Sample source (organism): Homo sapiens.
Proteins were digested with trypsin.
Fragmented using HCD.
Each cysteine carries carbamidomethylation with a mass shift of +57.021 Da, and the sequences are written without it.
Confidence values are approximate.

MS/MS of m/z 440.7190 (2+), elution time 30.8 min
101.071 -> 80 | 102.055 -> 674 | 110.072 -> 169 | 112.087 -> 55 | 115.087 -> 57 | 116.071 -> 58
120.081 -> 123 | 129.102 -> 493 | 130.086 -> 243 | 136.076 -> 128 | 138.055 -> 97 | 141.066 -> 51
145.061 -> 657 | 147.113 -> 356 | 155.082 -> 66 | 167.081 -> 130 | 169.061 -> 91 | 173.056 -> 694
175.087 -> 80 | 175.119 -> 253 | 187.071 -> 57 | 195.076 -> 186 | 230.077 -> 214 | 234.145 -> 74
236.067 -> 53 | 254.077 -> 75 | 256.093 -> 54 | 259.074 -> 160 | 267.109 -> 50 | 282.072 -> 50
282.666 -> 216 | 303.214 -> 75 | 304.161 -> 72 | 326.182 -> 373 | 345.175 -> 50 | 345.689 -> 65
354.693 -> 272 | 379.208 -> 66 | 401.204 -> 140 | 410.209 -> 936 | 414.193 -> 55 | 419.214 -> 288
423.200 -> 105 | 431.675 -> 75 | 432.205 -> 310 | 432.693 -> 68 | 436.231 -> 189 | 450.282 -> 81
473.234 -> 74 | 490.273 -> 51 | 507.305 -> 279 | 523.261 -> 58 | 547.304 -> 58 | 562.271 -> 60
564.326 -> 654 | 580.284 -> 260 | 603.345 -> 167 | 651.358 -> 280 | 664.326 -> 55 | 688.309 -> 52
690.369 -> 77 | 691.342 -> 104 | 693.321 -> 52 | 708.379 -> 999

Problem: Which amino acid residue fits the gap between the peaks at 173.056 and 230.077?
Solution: The step is 57.021; glycine (G) has residue mass 57.021 and matches it.

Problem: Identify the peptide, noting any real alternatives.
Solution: (carb)-EGSGGFRK (99%)

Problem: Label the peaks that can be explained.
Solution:
102.06,immonium E
112.09,immonium R-NH3
120.08,immonium F
129.10,y1-H2O
130.09,y1-NH3
145.06,a1
147.11,y1
173.06,b1
230.08,b2
282.67,y5^2+
303.21,y2
326.18,y6^2+
345.69,y7-H2O^2+
354.69,y7^2+
432.21,precursor-NH3^2+
450.28,y3
490.27,y4-NH3
507.31,y4
547.30,y5-NH3
564.33,y5
651.36,y6
690.37,y7-H2O
708.38,y7

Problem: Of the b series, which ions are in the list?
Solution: b1 and b2.